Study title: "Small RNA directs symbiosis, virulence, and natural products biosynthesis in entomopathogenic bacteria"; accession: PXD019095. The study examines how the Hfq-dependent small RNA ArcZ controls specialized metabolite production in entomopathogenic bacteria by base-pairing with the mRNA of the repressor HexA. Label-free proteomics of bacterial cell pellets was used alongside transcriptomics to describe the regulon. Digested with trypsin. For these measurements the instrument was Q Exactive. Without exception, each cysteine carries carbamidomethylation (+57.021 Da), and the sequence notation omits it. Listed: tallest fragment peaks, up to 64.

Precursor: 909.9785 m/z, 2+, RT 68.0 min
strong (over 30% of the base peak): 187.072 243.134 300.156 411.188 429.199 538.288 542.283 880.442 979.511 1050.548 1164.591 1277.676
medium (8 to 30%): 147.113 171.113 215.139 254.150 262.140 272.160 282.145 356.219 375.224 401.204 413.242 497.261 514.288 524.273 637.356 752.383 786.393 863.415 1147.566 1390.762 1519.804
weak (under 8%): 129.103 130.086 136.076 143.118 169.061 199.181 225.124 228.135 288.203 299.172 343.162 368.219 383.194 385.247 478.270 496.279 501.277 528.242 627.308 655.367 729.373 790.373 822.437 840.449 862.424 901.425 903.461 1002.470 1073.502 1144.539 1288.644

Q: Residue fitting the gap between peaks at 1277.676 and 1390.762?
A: Spacing 113.086 -> leucine or isoleucine (L/I), residue mass 113.084.

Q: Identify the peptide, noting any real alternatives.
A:
  EGIELINAVQDVYLDK | 0.99

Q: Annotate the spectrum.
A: 1164.591: y10, 1277.676: y11, 411.188: b4-H2O, 429.199: b4, 538.288: y4, 300.156: b3, 979.511: y8, 542.283: b5, 243.134: int. IE, 1050.548: y9, 187.072: b2, 880.442: y7, 514.288: a5, 637.356: y5, 524.273: b5-H2O, 752.383: y6, 262.140: y2, 282.145: b3-H2O, 1390.762: y12, 375.224: y3, 413.242: int. GIEL, 356.219: int. IEL, 1519.804: y13, 1147.566: y10-NH3, 863.415: y7-NH3, 147.113: y1, 272.160: a3, 215.139: int. IE-CO, 171.113: int. GI, 401.204: a4, 343.162: int. VQD, 822.437: b8-H2O, 655.367: b6, 143.118: int. GI-CO, 169.061: b2-H2O, 840.449: b8, 228.135: int. IN, 129.103: y1-H2O, 299.172: int. INA, 130.086: y1-NH3, 136.076: Imm-Y, 225.124: int. IE-H2O, 862.424: y7-H2O